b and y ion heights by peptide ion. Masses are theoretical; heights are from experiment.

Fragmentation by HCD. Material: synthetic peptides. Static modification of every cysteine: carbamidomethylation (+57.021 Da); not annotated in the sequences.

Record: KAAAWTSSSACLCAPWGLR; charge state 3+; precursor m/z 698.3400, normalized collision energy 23
175.119 = 0.11 <y(1)>
288.203 = 0.03 <y(2)>
314.682 = 0.31 <y(5)++>
342.214 = 0.08 <b(4)>
345.224 = 0.10 <y(3)>
350.200 = 0.15 <y(6)++>
430.216 = 0.16 <y(7)++>
481.241 = 0.03 <b(10)++>
486.758 = 0.10 <y(8)++>
528.293 = 0.11 <b(5)>
531.304 = 0.03 <y(4)>
561.256 = 0.19 <b(11)++>
566.773 = 0.21 <y(9)++>
602.292 = 0.04 <y(10)++>
617.798 = 0.17 <b(12)++>
628.357 = 1.00 <y(5)>
689.324 = 0.17 <y(12)++>
699.394 = 0.57 <y(6)>
732.840 = 0.03 <y(13)++>
733.332 = 0.19 <b(14)++>
783.364 = 0.03 <y(14)++>
803.405 = 0.07 <b(8)>
859.424 = 0.93 <y(7)>
890.437 = 0.11 <b(9)>
961.474 = 0.25 <b(10)>
972.508 = 0.26 <y(8)>
1121.504 = 0.23 <b(11)>
1132.539 = 0.13 <y(9)>
1234.589 = 0.11 <b(12)>
1394.619 = 0.03 <b(13)>
1465.656 = 0.03 <b(14)>

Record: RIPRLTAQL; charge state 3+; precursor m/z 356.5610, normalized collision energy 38
132.102 = 0.99 <y(1)>
262.177 = 1.00 <b(4)++>
270.192 = 0.48 <b(2)>
318.719 = 0.15 <b(5)++>
367.245 = 0.09 <b(3)>
369.243 = 0.89 <b(6)++>
404.761 = 0.44 <b(7)++>
737.478 = 0.11 <b(6)>

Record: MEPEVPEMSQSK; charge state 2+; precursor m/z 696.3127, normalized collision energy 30
147.113 = 0.01 <y(1)>
234.145 = 0.02 <y(2)>
261.090 = 0.13 <b(2)>
358.143 = 0.02 <b(3)>
362.203 = 0.02 <y(3)>
403.689 = 0.04 <y(7)++>
449.235 = 0.05 <y(4)>
453.223 = 0.03 <y(8)++>
487.186 = 0.03 <b(4)>
566.271 = 0.45 <y(10)++>
580.276 = 0.05 <y(5)>
586.254 = 0.03 <b(5)>
683.307 = 0.01 <b(6)>
709.319 = 0.03 <y(6)>
806.371 = 1.00 <y(7)>
905.440 = 0.22 <y(8)>
1034.482 = 0.07 <y(9)>
1131.535 = 0.29 <y(10)>
1260.578 = 0.01 <y(11)>

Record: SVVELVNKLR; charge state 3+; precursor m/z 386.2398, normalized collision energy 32
175.119 = 0.37 <y(1)>
187.108 = 0.29 <b(2)>
265.674 = 0.07 <y(4)++>
288.203 = 0.17 <y(2)>
315.208 = 0.08 <y(5)++>
371.750 = 0.19 <y(6)++>
416.298 = 0.17 <y(3)>
436.272 = 0.15 <y(7)++>
485.806 = 0.10 <y(8)++>
530.341 = 0.85 <y(4)>
629.409 = 0.80 <y(5)>
742.493 = 1.00 <y(6)>
871.536 = 0.47 <y(7)>

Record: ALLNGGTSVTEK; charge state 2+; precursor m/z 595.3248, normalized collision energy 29
147.113 = 1.00 <y(1)>
185.128 = 0.58 <b(2)>
276.155 = 0.36 <y(2)>
298.213 = 0.12 <b(3)>
377.203 = 0.30 <y(3)>
563.304 = 0.40 <y(5)>
664.351 = 0.08 <y(6)>
721.373 = 0.24 <y(7)>
778.394 = 0.57 <y(8)>
892.437 = 0.86 <y(9)>
1005.521 = 0.28 <y(10)>

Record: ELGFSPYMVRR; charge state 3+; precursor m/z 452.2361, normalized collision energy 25
175.119 = 0.04 <y(1)>
243.134 = 0.03 <b(2)>
281.168 = 0.01 <y(4)++>
362.700 = 0.01 <y(5)++>
411.226 = 0.29 <y(6)++>
430.288 = 0.01 <y(3)>
447.224 = 0.01 <b(4)>
454.742 = 0.76 <y(7)++>
528.276 = 0.12 <y(8)++>
556.787 = 1.00 <y(9)++>
613.329 = 0.04 <y(10)++>
631.309 = 0.01 <b(6)>
724.392 = 0.01 <y(5)>
821.445 = 0.01 <y(6)>

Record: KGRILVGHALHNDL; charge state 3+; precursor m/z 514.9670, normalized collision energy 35
132.102 = 0.32 <y(1)>
228.158 = 0.02 <b(4)++>
247.129 = 0.29 <y(2)>
284.700 = 0.20 <b(5)++>
334.234 = 0.16 <b(6)++>
342.225 = 0.10 <b(3)>
361.172 = 0.11 <y(3)>
362.745 = 0.06 <b(7)++>
410.209 = 0.21 <y(7)++>
431.275 = 0.78 <b(8)++>
438.720 = 0.08 <y(8)++>
455.309 = 0.07 <b(4)>
466.793 = 1.00 <b(9)++>
498.231 = 0.38 <y(4)>
523.335 = 0.63 <b(10)++>
568.393 = 0.25 <b(5)>
591.865 = 0.53 <b(11)++>
611.315 = 0.13 <y(5)>
648.886 = 0.16 <b(12)++>
667.461 = 0.19 <b(6)>
682.352 = 0.21 <y(6)>
706.399 = 0.17 <b(13)++>
707.899 = 0.08 <y(13)++>
724.483 = 0.40 <b(7)>
819.411 = 0.05 <y(7)>
861.542 = 0.06 <b(8)>
876.432 = 0.09 <y(8)>
932.579 = 0.09 <b(9)>
1045.663 = 0.22 <b(10)>

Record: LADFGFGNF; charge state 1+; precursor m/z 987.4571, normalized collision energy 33
166.086 = 0.08 <y(1)>
185.128 = 0.21 <b(2)>
280.129 = 0.29 <y(2)>
300.155 = 1.00 <b(3)>
337.151 = 0.19 <y(3)>
447.224 = 0.16 <b(4)>
484.219 = 0.16 <y(4)>
504.245 = 0.40 <b(5)>
541.241 = 0.16 <y(5)>
651.314 = 0.16 <b(6)>
688.309 = 0.10 <y(6)>
708.335 = 0.10 <b(7)>
822.378 = 0.06 <b(8)>